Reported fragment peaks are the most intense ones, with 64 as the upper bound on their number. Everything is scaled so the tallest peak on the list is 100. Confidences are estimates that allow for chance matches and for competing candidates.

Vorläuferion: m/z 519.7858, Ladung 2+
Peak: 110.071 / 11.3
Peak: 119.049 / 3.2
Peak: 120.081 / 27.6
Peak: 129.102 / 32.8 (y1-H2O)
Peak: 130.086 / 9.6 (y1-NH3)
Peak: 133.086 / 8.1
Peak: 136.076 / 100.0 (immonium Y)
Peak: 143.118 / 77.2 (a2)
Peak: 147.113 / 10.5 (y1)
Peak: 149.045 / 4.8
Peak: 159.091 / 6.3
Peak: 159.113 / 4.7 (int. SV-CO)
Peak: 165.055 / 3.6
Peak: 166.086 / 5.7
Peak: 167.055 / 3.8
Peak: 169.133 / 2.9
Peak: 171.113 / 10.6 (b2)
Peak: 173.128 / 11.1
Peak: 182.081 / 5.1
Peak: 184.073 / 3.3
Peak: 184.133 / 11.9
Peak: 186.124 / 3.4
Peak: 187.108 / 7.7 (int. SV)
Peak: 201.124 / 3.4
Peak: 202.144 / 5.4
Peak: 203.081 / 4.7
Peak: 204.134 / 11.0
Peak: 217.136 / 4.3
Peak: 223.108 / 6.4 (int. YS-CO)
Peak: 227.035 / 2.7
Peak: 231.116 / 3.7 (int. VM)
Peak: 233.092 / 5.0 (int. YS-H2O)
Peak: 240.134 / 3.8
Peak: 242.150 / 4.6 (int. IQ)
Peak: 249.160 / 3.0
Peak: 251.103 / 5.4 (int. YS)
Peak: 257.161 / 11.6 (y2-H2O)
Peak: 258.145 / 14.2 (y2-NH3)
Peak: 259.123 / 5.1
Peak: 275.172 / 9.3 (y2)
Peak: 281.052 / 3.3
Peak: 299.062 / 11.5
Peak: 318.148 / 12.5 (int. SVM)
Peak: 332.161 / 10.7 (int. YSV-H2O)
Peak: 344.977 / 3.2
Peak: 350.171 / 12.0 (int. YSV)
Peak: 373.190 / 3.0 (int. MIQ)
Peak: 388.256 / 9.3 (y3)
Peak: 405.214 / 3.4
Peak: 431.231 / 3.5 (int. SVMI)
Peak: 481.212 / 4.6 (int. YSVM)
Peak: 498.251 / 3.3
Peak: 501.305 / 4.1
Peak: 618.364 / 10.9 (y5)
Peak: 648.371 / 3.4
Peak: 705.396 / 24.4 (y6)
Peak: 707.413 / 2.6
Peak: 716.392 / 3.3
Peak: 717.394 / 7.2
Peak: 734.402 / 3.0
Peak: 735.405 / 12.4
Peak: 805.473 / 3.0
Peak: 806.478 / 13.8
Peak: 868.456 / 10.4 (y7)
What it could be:
- GIYSVMIQK - 0.99
Mods: none
Chemical formula: C47H79N11O13S
Calculated mass: 1037.5580 Da
Mass error: -0.9 ppm
Bond coverage: 6 of 8
Source protein: Transient receptor potential cation channel subfamily V member 2 (TRPV2, Q9Y5S1)
Protein positions: 521-529
Taxon: Homo sapiens
Precursor neutral mass: 1037.557 Da

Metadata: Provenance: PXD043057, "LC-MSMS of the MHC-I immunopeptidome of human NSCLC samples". This one is from Homo sapiens. Recorded for this sample: material: lung tumor tissue; clinical group: non-small cell lung carcinoma; extract: MHC class I immunoprecipitation (W6/32), eluted peptides. No protease digestion was performed before the peptides were measured. Measured on orbitrap.